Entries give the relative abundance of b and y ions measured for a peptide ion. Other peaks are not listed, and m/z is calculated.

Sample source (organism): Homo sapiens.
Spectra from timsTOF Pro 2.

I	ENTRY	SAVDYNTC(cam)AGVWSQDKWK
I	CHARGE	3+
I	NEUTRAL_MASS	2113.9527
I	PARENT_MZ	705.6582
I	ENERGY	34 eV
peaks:
1) 1364.642 : 266 = y11
2) 1204.611 : 582 = y10
3) 1133.574 : 607 = y9
4) 1076.552 : 139 = y8
5) 978.949 : 607 = y16^2
6) 977.484 : 569 = y7
7) 929.415 : 835 = y15^2
8) 871.901 : 999 = y14^2
9) 791.405 : 329 = y6
10) 790.370 : 670 = y13^2
11) 733.348 : 291 = y12^2
12) 704.373 : 139 = y5
13) 682.824 : 126 = y11^2
14) 576.314 : 468 = y4
15) 567.291 : 557 = y9^2
16) 489.246 : 619 = y7^2
17) 461.287 : 139 = y3
18) 373.172 : 658 = b4
19) 333.192 : 519 = y2

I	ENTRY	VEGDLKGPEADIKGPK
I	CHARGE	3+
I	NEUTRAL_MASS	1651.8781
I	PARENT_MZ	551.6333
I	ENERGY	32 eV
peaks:
1) 1139.642 : 81 = y11
2) 1011.547 : 999 = y10
3) 954.525 : 345 = y9
4) 857.473 : 294 = y8
5) 777.412 : 360 = y15^2
6) 728.430 : 264 = y7
7) 712.891 : 345 = y14^2
8) 684.380 : 375 = y13^2
9) 657.393 : 757 = y6
10) 626.867 : 213 = y12^2
11) 570.325 : 632 = y11^2
12) 556.267 : 191 = b11^2
13) 542.366 : 602 = y5
14) 506.277 : 683 = y10^2
15) 477.766 : 184 = y9^2
16) 429.282 : 698 = y4
17) 364.719 : 367 = y7^2
18) 329.200 : 73 = y6^2
19) 301.187 : 808 = y3
20) 271.687 : 455 = y5^2
21) 244.166 : 573 = y2
22) 229.118 : 646 = b2

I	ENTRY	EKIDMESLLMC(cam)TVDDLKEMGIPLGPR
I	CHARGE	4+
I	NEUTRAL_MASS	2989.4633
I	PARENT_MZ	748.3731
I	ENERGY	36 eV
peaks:
1) 1440.752 : 135 = y13
2) 1325.725 : 135 = y12
3) 1226.578 : 797 = b21^2
4) 1210.698 : 459 = y11
5) 1190.580 : 162 = b10
6) 1170.036 : 162 = b20^2
7) 1141.525 : 823 = b19^2
8) 1097.614 : 324 = y10
9) 1059.539 : 175 = b9
10) 1023.015 : 338 = y18^2
11) 969.519 : 661 = y9
12) 966.473 : 823 = y17^2
13) 946.455 : 999 = b8
14) 900.953 : 459 = y16^2
15) 840.476 : 162 = y8
16) 833.380 : 364 = b14^2
17) 833.371 : 351 = b7
18) 820.937 : 891 = y15^2
19) 770.414 : 567 = y14^2
20) 746.339 : 756 = b6
21) 709.436 : 459 = y7
22) 663.366 : 959 = y12^2
23) 652.414 : 594 = y6
24) 617.296 : 135 = b5
25) 605.852 : 364 = y11^2
26) 549.310 : 661 = y10^2
27) 539.330 : 904 = y5
28) 530.273 : 297 = b9^2
29) 486.256 : 851 = b4
30) 442.277 : 823 = y4
31) 417.189 : 500 = b7^2
32) 373.673 : 405 = b6^2
33) 371.229 : 621 = b3
34) 329.193 : 797 = y3
35) 270.169 : 661 = y5^2

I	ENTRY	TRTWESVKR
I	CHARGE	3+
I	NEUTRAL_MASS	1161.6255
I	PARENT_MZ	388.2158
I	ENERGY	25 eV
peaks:
1) 761.358 : 298 = b6
2) 674.326 : 231 = b5
3) 618.357 : 477 = y5
4) 545.283 : 186 = b4
5) 531.296 : 246 = y8^2
6) 489.314 : 999 = y4
7) 402.282 : 75 = y3
8) 359.204 : 350 = b3
9) 303.214 : 895 = y2

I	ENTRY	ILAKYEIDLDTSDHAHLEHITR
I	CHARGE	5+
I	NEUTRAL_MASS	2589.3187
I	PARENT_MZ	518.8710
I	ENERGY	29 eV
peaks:
1) 1228.618 : 220 = y10
2) 976.532 : 568 = y8
3) 905.495 : 211 = y7
4) 880.422 : 394 = y15^2
5) 831.497 : 101 = b7
6) 768.436 : 257 = y6
7) 766.366 : 623 = y13^2
8) 718.413 : 211 = b6
9) 708.853 : 257 = y12^2
10) 658.329 : 257 = y11^2
11) 655.352 : 275 = y5
12) 638.345 : 513 = b11^2
13) 557.299 : 724 = y9^2
14) 526.310 : 183 = y4
15) 488.770 : 834 = y8^2
16) 276.167 : 92 = y2
17) 263.658 : 999 = y4^2

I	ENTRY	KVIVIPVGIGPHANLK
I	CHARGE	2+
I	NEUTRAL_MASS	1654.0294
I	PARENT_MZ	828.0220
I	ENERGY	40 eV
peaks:
1) 1427.873 : 328 = y14
2) 1314.789 : 89 = y13
3) 1215.721 : 477 = y12
4) 1210.767 : 75 = b12
5) 1102.637 : 999 = y11
6) 1005.584 : 75 = y10
7) 906.516 : 89 = y9
8) 849.494 : 164 = y8
9) 806.550 : 149 = b8
10) 736.410 : 604 = y7
11) 679.389 : 75 = y6
12) 650.460 : 82 = b6
13) 582.336 : 89 = y5
14) 553.407 : 872 = b5
15) 445.277 : 224 = y4
16) 440.323 : 306 = b4
17) 374.240 : 164 = y3
18) 341.255 : 619 = b3